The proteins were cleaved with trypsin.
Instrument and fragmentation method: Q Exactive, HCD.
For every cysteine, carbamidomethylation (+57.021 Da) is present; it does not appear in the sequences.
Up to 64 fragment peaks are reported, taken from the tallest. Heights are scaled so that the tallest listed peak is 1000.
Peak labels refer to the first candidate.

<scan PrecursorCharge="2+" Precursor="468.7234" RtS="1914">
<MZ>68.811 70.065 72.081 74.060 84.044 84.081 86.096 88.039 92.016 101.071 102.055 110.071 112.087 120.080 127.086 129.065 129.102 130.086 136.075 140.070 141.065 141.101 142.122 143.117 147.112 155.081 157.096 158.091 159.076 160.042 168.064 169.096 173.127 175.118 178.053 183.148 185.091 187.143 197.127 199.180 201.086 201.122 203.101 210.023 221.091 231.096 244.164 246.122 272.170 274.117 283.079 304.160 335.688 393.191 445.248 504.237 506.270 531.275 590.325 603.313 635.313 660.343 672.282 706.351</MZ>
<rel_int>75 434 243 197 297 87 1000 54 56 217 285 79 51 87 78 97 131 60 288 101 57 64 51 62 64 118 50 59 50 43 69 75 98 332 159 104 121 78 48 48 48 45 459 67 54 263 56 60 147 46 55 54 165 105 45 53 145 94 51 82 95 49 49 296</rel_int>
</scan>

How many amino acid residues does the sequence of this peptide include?
It has 8 residues.

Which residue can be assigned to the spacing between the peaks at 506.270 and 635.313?
The residue matching the gap of 129.043 is glutamate (E), residue mass 129.043.

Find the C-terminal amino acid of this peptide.
The residue is arginine (R).

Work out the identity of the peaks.
74.06 -> a1, 84.04 -> imm(E-H2O), 86.10 -> imm(L/I), 102.06 -> imm(E), 112.09 -> imm(R-NH3), 158.09 -> y1-NH3, 175.12 -> y1, 203.10 -> a2, 231.10 -> b2, 393.19 -> y3, 506.27 -> y4, 635.31 -> y5, 706.35 -> y6

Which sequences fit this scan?
1) TEAELSMR (high)